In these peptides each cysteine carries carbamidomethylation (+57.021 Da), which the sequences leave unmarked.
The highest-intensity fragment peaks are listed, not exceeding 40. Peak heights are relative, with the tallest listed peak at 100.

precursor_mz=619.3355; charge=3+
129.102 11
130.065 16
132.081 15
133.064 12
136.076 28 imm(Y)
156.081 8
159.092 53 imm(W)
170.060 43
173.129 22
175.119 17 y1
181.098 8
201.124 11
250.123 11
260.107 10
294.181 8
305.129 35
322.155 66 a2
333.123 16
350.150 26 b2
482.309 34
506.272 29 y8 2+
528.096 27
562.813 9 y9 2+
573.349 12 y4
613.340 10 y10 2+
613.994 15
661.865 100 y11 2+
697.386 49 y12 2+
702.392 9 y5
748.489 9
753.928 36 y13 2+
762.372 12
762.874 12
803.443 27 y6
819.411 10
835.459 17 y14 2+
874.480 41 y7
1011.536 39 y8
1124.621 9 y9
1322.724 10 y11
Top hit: WYLAPTLHATEWLVR 99%
Modifications: none; Formula: C90H130N22O21; Calculated mass: 1854.9781 Da; Explained intensity: 63%; Cleavages seen: 12 of 14; Source protein: U3 small nucleolar RNA-associated protein 10 (UTP10, P42945); Species: Saccharomyces cerevisiae

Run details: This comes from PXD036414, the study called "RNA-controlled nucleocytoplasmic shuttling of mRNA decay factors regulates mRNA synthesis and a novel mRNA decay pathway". The sample originates from Saccharomyces cerevisiae. The sample: treatment: anti-FLAG pull-down (bait Xrn1-FLAG); extract: SDS-PAGE in-gel tryptic digest. The digest was prepared with trypsin. Setup: Q Exactive, HCD.